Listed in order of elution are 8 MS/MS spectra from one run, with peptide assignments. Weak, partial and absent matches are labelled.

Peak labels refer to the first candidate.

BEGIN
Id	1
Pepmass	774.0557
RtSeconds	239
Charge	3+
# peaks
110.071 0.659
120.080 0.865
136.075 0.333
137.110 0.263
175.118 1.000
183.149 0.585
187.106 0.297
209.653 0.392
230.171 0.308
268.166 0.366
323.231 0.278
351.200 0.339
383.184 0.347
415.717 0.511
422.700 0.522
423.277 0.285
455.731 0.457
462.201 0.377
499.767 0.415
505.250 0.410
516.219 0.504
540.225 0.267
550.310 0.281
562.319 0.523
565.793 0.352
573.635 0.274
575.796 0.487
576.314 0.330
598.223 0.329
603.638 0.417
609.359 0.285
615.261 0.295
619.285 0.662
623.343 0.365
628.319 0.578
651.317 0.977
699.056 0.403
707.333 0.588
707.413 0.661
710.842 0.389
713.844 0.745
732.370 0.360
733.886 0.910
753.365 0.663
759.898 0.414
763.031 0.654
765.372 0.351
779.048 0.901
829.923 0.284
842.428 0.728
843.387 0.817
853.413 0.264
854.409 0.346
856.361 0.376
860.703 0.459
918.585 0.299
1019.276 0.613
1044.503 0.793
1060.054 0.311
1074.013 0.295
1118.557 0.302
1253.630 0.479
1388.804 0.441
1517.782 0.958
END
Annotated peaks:
175.12,y1 +R
843.39,y8
1253.63,y12
562.32,b2 +[TMTpro]-EQ
1044.50,b17++
110.07,immonium H
120.08,immonium F
Call: [TMTpro]-EQFGQDGPITVHC[Carbamidomethyl]SAGVGR via the M+1 peak
Confidence: 0.35
Measured neutral mass: 2319.145 Da (M+1 peak)

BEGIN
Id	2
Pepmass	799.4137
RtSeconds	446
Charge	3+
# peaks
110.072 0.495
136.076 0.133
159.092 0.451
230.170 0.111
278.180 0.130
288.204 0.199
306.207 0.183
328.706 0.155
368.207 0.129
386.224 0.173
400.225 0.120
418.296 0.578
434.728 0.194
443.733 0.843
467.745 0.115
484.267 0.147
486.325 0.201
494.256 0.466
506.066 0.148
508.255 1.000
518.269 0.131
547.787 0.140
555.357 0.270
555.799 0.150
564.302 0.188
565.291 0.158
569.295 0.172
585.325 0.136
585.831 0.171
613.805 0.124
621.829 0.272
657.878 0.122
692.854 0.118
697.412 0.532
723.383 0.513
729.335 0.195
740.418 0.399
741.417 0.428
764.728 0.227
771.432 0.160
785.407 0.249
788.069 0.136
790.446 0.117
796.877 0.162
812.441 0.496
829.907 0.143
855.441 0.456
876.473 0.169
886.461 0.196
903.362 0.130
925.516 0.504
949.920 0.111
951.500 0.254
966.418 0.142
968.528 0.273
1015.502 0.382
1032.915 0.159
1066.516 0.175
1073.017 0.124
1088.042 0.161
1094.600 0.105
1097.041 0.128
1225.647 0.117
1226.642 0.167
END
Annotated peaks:
288.20,y2 +LR
740.42,y6
855.44,y7 +D
968.53,y8 +L
418.30,b1 +[TMTpro]-L
555.36,b2 +H
278.18,b2++
328.71,b3++ +T
771.43,b4 +D
386.22,b4++
886.46,b5 +D
443.73,b5++
1015.50,b6 +E
508.26,b6++
723.38,y6-NH3
951.50,y8-NH3
569.30,y9-NH3++
434.73,b5-H2O++
110.07,immonium H
159.09,immonium W
Call: [TMTpro]-LHTDDELNWLDHGR[Deamidated]TLR
Confidence: 0.90
Modifications: a TMTpro tag on the N-terminus and citrullination on R14
Molecular formula: C98[13C]7H163N29[15N]2O33
Mass error: -0.5 ppm
Explained intensity: 47%
From protein: Talin-1 (TLN1, Q9Y490)
Measured neutral mass: 2395.219 Da

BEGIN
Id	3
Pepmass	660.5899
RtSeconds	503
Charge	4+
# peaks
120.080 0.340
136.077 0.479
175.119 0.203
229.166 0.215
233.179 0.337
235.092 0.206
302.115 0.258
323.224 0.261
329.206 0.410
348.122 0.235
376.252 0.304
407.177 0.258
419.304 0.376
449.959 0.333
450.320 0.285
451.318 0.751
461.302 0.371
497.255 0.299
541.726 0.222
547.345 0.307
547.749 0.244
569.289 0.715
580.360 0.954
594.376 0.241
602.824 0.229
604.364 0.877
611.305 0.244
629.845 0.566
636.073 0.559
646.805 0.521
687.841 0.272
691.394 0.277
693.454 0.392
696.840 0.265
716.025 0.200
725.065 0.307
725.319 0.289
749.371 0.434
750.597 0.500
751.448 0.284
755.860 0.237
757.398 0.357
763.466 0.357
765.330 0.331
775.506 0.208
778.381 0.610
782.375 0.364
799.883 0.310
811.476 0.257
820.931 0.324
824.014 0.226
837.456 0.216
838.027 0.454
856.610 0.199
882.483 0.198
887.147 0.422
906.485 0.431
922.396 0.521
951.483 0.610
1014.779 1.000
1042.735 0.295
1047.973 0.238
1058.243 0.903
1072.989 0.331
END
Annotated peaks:
451.32,y1 +K[TMTpro]
580.36,y2 +E
693.45,y3 +L
376.25,b1 +[TMTpro]-A
604.36,b3 +LD
763.47,y4-NH3
120.08,immonium F
Call: [TMTpro]-ALDFEQEM[Oxidation]ATAASSSSLEK[TMTpro]
Confidence: 0.65
Measured neutral mass: 2638.330 Da

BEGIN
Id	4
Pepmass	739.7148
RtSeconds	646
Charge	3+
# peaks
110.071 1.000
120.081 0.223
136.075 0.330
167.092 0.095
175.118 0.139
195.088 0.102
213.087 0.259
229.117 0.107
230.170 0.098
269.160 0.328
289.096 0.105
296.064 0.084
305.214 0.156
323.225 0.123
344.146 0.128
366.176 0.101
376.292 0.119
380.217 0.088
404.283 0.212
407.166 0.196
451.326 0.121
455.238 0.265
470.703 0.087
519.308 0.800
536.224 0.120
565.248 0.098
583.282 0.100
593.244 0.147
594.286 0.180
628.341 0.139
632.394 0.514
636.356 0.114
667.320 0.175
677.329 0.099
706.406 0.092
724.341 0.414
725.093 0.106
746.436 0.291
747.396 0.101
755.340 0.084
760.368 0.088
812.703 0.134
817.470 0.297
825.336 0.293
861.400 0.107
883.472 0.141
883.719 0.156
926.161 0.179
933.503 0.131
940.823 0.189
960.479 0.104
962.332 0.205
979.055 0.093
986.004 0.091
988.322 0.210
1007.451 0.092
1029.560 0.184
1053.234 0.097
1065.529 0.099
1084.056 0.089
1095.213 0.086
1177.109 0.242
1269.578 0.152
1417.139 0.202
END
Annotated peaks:
269.16,y2 +HL
455.24,y3 +W
667.32,y5 +PD
724.34,y6 +G
861.40,y7 +H
960.48,y8 +V
404.28,b1 +[TMTpro]-V
519.31,b2 +D
632.39,b3 +I
746.44,b4 +N
817.47,b5 +A
1029.56,b7 +PD
747.40,b11++
376.29,a1
167.09,int HG-CO
195.09,int HG
213.09,int PD
229.12,int DI
344.15,int DVE
366.18,int EVH
407.17,int HGPD
536.22,int PDWH
677.33,int PDVEVH
110.07,immonium H
305.21,tag ion
Call: [TMTpro]-VDINAPDVEVHGPDWHL
Confidence: 0.99
Modifications: a TMTpro tag on the N-terminus
Molecular formula: C94[13C]7H150N24[15N]2O30
Mass error: +1.8 ppm
Explained intensity: 54%
From protein: Neuroblast differentiation-associated protein AHNAK (AHNAK, Q09666)
Measured neutral mass: 2216.123 Da
Cleavage: one end was not made by the enzyme

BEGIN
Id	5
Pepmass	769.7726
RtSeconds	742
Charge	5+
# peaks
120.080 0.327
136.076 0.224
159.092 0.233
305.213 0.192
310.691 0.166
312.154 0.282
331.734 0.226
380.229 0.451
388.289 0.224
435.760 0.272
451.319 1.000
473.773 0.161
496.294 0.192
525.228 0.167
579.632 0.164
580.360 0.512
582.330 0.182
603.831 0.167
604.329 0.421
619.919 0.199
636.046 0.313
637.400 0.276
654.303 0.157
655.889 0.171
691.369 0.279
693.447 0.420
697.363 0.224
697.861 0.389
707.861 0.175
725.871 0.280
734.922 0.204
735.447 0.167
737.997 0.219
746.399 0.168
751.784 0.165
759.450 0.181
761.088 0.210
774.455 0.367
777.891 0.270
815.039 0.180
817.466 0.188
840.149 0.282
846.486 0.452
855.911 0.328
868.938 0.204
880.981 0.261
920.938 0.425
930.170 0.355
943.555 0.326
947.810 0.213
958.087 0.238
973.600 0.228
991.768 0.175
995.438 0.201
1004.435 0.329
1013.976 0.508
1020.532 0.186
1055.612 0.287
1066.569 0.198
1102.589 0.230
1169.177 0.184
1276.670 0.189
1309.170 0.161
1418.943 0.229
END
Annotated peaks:
451.32,y1 +K[TMTpro]
580.36,y2 +E
693.45,y3 +L
759.45,b4
380.23,b4++
604.33,b7++ +WYV
697.36,b9++ +GE
725.87,b10++ +G
855.91,b12++ +ME
120.08,immonium F
136.08,immonium Y
159.09,immonium W
305.21,tag ion
697.86,b9++ isotope
Call: [TMTpro]-AFVHWYVGEGMEEGEFSEAREDM[Oxidation]AALEK[TMTpro] via the M+3 peak
Confidence: 0.85
Modifications: a TMTpro tag on the N-terminus, oxidation on M23 and a TMTpro tag on K28
Molecular formula: C158[13C]14H255N37[15N]4O54S2
Explained intensity: 31%
Measured neutral mass: 3843.827 Da (M+3 peak)

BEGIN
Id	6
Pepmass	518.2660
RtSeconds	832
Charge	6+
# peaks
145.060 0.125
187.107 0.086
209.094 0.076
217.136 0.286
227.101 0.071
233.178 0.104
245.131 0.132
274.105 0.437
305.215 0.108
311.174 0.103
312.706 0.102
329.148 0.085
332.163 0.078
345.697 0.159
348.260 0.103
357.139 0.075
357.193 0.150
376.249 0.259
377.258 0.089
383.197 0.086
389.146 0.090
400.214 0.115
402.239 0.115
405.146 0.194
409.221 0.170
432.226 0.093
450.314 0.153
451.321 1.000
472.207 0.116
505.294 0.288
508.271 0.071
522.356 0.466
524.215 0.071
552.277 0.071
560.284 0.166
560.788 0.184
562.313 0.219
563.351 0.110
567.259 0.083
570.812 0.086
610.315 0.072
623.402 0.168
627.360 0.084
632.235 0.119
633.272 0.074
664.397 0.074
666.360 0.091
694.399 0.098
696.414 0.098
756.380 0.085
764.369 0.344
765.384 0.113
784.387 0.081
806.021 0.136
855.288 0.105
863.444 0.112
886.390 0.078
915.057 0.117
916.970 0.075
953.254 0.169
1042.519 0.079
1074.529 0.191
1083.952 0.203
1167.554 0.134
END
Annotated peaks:
451.32,y1 +K[TMTpro]
522.36,y2 +A
623.40,y3 +T
570.81,y8++
627.36,y9++ +I
376.25,b1 +[TMTpro]-A
505.29,b2 +E
562.31,b3 +G
764.37,b5 +SD
863.44,b6 +V
756.38,y11-NH3++
348.26,a1
274.11,int EGS
332.16,int MLS
389.15,int DC[Carbamidomethyl]I
305.22,tag ion
Call: [TMTpro]-AEGSDVANAVLDGADC[Carbamidomethyl]IMLSGETAK[TMTpro] via the M+2 peak
Confidence: 0.90
Modifications: a TMTpro tag on the N-terminus, carbamidomethylation on C16 and a TMTpro tag on K25
Molecular formula: C117[13C]14H218N30[15N]4O47S2
Explained intensity: 41%
From protein: Pyruvate kinase PKM (PKM, P14618)
Measured neutral mass: 3103.552 Da (M+2 peak)

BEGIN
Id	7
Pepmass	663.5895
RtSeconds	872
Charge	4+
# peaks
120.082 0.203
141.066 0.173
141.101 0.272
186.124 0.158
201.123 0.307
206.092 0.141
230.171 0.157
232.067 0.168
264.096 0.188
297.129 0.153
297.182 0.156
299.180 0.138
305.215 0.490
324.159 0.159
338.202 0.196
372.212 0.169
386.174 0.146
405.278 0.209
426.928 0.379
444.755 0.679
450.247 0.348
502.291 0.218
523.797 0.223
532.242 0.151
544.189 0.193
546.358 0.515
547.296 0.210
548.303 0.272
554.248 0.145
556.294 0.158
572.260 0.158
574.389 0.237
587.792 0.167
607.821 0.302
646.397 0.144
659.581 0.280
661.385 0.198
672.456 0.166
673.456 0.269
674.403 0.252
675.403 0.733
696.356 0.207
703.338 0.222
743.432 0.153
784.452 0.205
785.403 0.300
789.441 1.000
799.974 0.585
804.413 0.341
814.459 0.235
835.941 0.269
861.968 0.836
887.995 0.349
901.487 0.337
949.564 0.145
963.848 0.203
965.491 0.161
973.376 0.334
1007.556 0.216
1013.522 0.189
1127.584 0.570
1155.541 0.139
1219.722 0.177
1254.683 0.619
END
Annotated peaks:
450.25,y4
547.30,y5 +P
965.49,y9
546.36,b2 +[TMTpro]-QL
675.40,b3 +E
789.44,b4 +N
814.46,y8-CH4SO
901.49,y9-CH4SO
1127.58,y11-CH4SO
587.79,y11-NH3++
405.28,a1
120.08,immonium F
305.22,tag ion
548.30,y5 isotope
Call: [TMTpro]-QLENVLDDLDPESAM[Oxidation]LPAGFR via the M+1 peak
Confidence: 0.80
Measured neutral mass: 2650.329 Da (M+1 peak)

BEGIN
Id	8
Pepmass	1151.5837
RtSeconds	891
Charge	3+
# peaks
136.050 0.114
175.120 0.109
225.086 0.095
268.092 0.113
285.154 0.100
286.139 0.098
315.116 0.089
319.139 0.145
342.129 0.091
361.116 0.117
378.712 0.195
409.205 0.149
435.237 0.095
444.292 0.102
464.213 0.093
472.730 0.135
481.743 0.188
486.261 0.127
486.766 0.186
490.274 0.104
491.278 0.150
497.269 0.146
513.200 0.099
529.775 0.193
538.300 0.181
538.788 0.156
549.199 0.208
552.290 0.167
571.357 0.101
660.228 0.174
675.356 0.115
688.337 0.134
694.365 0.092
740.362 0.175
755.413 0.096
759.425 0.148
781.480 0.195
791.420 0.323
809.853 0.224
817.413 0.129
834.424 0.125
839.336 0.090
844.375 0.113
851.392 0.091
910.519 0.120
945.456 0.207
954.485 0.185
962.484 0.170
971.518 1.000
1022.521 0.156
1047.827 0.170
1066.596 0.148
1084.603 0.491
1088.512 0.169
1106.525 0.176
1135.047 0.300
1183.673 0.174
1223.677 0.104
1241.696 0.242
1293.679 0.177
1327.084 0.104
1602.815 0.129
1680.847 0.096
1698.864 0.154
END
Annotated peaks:
175.12,y1 +R
444.29,y4 +GVI
759.43,y7 +DLS
971.52,y9 +PD
486.26,y9++
1084.60,y10 +L
1183.67,y11 +V
491.28,b2 +[TMTpro]-AD
962.48,b6
481.74,b6++
1293.68,b9 +LFA
1106.53,b17++
1135.05,b18++ +G
954.49,y9-NH3
1066.60,y10-H2O
1223.68,y12-NH3
1680.85,y16-NH3
945.46,b6-NH3
529.78,b7-NH3++
285.15,int QGV
486.77,y9++ isotope
Call: [TMTpro]-ADDARQ[Deamidated]LFALSC[Carbamidomethyl]TAEEQGVLPDDLSGVIR via the M+1 peak
Confidence: 0.85
Modifications: a TMTpro tag on the N-terminus, deamidation on Q6 and carbamidomethylation on C12
Molecular formula: C141[13C]7H240N38[15N]2O52S
Explained intensity: 43%
From protein: Guanine nucleotide-binding protein G(i) subunit alpha-2 (GNAI2, P04899)
Measured neutral mass: 3451.729 Da (M+1 peak)

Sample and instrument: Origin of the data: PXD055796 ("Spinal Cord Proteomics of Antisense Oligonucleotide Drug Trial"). Sample source (organism): Homo sapiens. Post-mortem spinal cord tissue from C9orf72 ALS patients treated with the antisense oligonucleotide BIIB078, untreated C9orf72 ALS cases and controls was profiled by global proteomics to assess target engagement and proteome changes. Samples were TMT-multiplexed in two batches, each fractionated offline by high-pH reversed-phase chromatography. The enzyme used for digestion was trypsin. These are HCD spectra acquired on Orbitrap Astral.